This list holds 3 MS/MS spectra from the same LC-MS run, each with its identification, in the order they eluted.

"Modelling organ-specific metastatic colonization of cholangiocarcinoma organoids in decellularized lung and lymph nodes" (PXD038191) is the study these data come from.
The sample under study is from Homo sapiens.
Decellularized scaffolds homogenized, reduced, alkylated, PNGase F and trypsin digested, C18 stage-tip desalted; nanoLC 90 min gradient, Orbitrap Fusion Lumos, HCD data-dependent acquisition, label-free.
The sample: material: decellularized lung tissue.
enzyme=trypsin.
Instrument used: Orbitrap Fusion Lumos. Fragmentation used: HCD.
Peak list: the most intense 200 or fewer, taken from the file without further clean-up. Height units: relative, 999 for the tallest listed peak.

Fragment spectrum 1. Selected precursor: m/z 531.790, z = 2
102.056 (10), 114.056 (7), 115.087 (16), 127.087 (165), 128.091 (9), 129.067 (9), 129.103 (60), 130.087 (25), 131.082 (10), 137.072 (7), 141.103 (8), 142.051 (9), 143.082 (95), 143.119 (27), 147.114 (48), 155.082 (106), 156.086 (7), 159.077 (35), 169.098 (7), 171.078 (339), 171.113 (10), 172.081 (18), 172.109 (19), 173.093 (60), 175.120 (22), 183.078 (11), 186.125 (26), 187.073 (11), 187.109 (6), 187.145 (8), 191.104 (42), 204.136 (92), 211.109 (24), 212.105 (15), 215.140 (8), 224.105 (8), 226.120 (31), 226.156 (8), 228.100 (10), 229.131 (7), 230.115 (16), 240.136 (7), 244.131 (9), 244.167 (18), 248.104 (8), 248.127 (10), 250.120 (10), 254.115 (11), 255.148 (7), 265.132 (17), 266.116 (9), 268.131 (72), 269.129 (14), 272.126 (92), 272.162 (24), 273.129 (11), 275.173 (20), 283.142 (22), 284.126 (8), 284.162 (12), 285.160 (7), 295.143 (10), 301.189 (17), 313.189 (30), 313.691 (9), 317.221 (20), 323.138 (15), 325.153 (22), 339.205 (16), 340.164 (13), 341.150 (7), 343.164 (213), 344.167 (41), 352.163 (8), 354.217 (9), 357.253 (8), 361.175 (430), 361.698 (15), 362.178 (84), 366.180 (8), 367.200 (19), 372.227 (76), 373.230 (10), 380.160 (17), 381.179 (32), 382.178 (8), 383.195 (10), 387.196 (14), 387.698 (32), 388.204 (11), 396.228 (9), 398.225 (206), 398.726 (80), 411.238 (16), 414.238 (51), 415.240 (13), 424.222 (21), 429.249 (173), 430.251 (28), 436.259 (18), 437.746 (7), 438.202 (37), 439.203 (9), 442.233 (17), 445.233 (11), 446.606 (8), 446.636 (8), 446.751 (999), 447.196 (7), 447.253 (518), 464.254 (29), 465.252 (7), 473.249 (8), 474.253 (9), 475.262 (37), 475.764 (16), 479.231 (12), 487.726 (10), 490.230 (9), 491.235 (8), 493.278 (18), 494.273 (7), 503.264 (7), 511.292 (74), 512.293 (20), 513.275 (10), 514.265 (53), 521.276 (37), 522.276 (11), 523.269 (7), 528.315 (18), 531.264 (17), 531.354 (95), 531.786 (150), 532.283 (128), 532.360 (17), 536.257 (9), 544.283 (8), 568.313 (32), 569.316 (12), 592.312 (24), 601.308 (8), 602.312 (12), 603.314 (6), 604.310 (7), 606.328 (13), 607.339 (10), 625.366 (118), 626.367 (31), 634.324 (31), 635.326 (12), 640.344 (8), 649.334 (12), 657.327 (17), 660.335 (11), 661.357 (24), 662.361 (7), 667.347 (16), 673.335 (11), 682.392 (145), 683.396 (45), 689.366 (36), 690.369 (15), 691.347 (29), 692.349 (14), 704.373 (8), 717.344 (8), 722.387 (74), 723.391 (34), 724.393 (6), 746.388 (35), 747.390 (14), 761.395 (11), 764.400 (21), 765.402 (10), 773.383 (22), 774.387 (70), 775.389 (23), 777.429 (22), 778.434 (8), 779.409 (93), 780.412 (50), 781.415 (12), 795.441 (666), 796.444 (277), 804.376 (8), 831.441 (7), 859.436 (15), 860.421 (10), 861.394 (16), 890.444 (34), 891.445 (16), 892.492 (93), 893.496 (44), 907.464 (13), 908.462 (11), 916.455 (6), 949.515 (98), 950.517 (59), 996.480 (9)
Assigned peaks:
175.120 → y1
398.225 → y9^2
446.751 → y10^2
475.262 → y11^2
114.056 → b1
171.078 → b2
268.131 → b3
325.153 → b4
424.222 → b5
521.276 → b6
649.334 → b8
746.388 → b9
229.131 → y2-NH3
250.120 → b3-H2O
503.264 → b6-H2O
143.082 → a2
240.136 → a3
396.228 → a5
493.278 → a6
127.087 → GP-CO internal
129.067 → GA internal
141.103 → AP-CO internal
155.082 → GP internal
169.098 → AP internal
212.105 → GPG internal
226.120 → PGA internal
128.091 → GP-CO internal iso1
156.086 → GP internal iso1
172.081 → b2 iso1
398.726 → y9^2 iso1
447.253 → y10^2 iso1
475.764 → y11^2 iso1
522.276 → b6 iso1
747.390 → b9 iso1
Proposed sequence: [+42.0106]-AGPGVPGAPAAR
Match confidence: very high
Modified residues: acetylation on the N-terminus
Theoretical neutral mass: 1061.5618 Da
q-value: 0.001

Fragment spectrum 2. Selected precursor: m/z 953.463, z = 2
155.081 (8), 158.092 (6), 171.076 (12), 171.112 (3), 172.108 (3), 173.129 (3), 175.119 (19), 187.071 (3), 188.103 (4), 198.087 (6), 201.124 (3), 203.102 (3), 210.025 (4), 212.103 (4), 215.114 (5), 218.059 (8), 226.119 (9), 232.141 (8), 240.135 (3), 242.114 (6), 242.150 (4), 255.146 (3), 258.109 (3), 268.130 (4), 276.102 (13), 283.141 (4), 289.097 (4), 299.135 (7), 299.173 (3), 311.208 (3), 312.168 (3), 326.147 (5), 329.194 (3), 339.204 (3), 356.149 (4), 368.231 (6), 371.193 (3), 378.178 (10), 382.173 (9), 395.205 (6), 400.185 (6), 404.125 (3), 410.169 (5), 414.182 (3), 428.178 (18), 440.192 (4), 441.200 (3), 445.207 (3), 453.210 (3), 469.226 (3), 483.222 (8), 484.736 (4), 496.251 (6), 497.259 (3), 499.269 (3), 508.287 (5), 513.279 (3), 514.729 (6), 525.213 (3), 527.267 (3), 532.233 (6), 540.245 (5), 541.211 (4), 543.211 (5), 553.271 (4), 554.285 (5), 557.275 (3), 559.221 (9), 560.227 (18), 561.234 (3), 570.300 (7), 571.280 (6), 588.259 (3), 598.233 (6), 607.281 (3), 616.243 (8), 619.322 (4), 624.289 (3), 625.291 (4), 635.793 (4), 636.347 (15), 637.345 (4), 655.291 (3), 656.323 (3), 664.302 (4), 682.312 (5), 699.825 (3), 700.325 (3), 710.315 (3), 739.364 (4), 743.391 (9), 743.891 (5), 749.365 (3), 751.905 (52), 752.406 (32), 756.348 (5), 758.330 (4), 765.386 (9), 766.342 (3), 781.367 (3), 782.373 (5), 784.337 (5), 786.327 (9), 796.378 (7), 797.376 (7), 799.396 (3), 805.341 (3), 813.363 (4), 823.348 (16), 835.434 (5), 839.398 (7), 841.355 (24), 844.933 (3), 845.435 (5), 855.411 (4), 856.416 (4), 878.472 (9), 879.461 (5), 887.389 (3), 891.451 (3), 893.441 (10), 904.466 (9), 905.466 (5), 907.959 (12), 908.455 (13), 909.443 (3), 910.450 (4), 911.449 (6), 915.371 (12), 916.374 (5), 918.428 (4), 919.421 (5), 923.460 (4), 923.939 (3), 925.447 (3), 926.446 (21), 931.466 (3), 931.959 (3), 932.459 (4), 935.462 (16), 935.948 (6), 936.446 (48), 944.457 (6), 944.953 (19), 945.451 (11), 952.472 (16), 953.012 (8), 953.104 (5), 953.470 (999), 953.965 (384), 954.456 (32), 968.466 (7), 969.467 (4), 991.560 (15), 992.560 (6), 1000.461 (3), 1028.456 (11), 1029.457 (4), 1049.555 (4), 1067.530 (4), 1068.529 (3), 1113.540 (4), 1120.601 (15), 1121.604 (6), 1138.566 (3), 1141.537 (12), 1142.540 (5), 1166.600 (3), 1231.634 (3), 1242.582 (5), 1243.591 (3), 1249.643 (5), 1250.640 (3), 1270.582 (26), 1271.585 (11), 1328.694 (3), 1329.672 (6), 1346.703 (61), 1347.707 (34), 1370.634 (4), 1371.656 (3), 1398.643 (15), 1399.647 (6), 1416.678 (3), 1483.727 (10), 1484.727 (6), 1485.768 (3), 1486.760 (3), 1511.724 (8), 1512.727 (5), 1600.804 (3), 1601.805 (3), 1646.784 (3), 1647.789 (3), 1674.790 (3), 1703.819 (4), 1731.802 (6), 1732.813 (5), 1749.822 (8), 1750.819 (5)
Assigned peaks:
175.119 → y1
232.141 → y2
395.205 → y3
508.287 → y4
636.347 → y5
765.386 → y6
878.472 → y7
991.560 → y8
1120.601 → y9
1249.643 → y10
1346.703 → y11
751.905 → y12^2
844.933 → y14^2
218.059 → b2
289.097 → b3
404.125 → b4
560.227 → b5
786.327 → b7
915.371 → b8
1028.456 → b9
514.729 → b9^2
1141.537 → b10
571.280 → b10^2
1270.582 → b11
635.793 → b11^2
1398.643 → b12
699.825 → b12^2
1511.724 → b13
1674.790 → b14
1731.802 → b15
158.092 → y1-NH3
215.114 → y2-NH3
378.178 → y3-NH3
619.322 → y5-NH3
1231.634 → y10-H2O
1328.694 → y11-H2O
1329.672 → y11-NH3
1485.768 → y12-NH3
743.391 → y12-NH3^2
1600.804 → y13-NH3
532.233 → a5
758.330 → a7
1000.461 → a9
1113.540 → a10
1242.582 → a11
1370.634 → a12
1483.727 → a13
1646.784 → a14
1703.819 → a15
944.457 → prec-H2O^2
944.953 → prec-NH3^2
187.071 → AD internal
242.150 → QL internal
258.109 → EQ internal
356.149 → PEE internal
371.193 → LEQ internal
561.234 → b5 iso1
700.325 → b12^2 iso1
743.891 → y12-NH3^2 iso1
752.406 → y12^2 iso1
845.435 → y14^2 iso1
916.374 → b8 iso1
945.451 → prec-NH3^2 iso1
992.560 → y8 iso1
1029.457 → b9 iso1
1121.604 → y9 iso1
1142.540 → b10 iso1
1243.591 → a11 iso1
1250.640 → y10 iso1
1271.585 → b11 iso1
1347.707 → y11 iso1
1399.647 → b12 iso1
1484.727 → a13 iso1
1486.760 → y12-NH3 iso1
1512.727 → b13 iso1
1601.805 → y13-NH3 iso1
1647.789 → a14 iso1
1732.813 → b15 iso1
Proposed sequence: GC[+57.0215]ADRPEELLEQLYGR
Match confidence: very high
Modified residues: carbamidomethylation on C2
Theoretical neutral mass: 1904.9051 Da
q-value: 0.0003

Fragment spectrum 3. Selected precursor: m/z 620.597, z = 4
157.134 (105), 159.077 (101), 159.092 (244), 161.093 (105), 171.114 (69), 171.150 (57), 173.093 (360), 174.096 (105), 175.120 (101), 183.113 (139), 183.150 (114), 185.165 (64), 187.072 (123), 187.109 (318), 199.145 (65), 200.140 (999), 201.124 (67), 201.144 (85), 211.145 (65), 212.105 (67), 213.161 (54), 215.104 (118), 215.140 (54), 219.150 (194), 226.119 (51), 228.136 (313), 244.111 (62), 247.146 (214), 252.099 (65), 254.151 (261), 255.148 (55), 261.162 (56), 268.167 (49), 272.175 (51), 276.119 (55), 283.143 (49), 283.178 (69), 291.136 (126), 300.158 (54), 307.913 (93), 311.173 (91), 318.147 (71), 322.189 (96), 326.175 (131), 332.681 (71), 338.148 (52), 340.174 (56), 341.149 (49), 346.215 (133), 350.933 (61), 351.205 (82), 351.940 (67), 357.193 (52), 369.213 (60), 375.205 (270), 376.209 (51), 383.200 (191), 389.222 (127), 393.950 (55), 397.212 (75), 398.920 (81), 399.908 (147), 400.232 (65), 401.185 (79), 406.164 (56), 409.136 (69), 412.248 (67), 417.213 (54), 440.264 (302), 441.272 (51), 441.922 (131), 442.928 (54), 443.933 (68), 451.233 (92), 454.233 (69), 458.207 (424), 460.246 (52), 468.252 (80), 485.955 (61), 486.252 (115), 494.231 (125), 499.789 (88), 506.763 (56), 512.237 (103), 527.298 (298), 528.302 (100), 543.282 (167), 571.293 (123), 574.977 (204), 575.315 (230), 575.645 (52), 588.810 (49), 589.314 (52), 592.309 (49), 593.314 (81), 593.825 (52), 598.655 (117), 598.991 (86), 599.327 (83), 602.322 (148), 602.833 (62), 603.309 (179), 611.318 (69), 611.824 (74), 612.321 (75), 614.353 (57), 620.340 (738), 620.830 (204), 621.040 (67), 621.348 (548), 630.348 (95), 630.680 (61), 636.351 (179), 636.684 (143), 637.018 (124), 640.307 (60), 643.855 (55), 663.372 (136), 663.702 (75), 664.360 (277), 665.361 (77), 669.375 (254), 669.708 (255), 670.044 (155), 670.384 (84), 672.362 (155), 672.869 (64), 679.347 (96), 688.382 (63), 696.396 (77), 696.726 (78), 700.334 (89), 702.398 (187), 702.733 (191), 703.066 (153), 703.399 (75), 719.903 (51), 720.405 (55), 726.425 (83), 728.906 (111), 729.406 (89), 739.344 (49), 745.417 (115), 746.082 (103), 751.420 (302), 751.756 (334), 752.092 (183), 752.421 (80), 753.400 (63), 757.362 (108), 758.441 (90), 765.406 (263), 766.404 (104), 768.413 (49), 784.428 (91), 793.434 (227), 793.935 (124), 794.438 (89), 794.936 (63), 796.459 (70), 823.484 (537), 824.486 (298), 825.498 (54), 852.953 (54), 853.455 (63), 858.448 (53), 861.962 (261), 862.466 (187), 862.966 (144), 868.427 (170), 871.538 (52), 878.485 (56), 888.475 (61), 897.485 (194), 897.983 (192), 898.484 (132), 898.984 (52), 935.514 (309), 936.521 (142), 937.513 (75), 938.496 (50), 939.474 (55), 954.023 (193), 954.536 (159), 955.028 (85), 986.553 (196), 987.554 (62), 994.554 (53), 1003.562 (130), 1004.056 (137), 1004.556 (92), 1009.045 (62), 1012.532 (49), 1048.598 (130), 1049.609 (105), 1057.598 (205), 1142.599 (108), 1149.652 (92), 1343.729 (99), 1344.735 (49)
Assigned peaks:
175.120 → y1
272.175 → y2
440.264 → y4
527.298 → y5
664.360 → y6
332.681 → y6^2
765.406 → y7
878.485 → y8
935.514 → y9
1048.598 → y10
1149.652 → y11
643.855 → y12^2
1343.729 → y13
672.362 → y13^2
728.906 → y14^2
793.434 → y15^2
861.962 → y16^2
574.977 → y16^3
897.485 → y17^2
598.655 → y17^3
954.023 → y18^2
636.351 → y18^3
1003.562 → y19^2
669.375 → y19^3
702.398 → y20^3
751.420 → y21^3
228.136 → b2
375.205 → b3
255.148 → y2-NH3
719.903 → y14-H2O^2
784.428 → y15-H2O^2
852.953 → y16-H2O^2
853.455 → y16-NH3^2
888.475 → y17-H2O^2
994.554 → y19-H2O^2
357.193 → b3-H2O
200.140 → a2
171.114 → IG internal
171.150 → VV-CO internal
185.165 → VL-CO internal
199.145 → VV internal
213.161 → VL internal
215.140 → TL internal
219.150 → FV-CO internal
247.146 → FV internal
261.162 → LF internal
300.158 → EIG internal
322.189 → LAH internal
338.148 → AHE internal
346.215 → FVV internal
451.233 → LAHE internal
201.144 → a2 iso1
376.209 → b3 iso1
441.272 → y4 iso1
528.302 → y5 iso1
575.315 → y16^3 iso1
575.645 → y16^3 iso2
598.991 → y17^3 iso1
599.327 → y17^3 iso2
636.684 → y18^3 iso1
637.018 → y18^3 iso2
665.361 → y6 iso1
669.708 → y19^3 iso1
670.044 → y19^3 iso2
672.869 → y13^2 iso1
702.733 → y20^3 iso1
703.066 → y20^3 iso2
703.399 → y20^3 iso3
720.405 → y14-H2O^2 iso1
729.406 → y14^2 iso1
751.756 → y21^3 iso1
752.092 → y21^3 iso2
752.421 → y21^3 iso3
766.404 → y7 iso1
793.935 → y15^2 iso1
794.438 → y15^2 iso2
794.936 → y15^2 iso3
862.466 → y16^2 iso1
862.966 → y16^2 iso2
897.983 → y17^2 iso1
898.484 → y17^2 iso2
898.984 → y17^2 iso3
936.521 → y9 iso1
1004.056 → y19^2 iso1
1004.556 → y19^2 iso2
1049.609 → y10 iso1
1344.735 → y13 iso1
Proposed sequence: NLFVVLAHEIGHTLGLTHSPAPR
Match confidence: very high
Modified residues: none
Theoretical neutral mass: 2478.3496 Da
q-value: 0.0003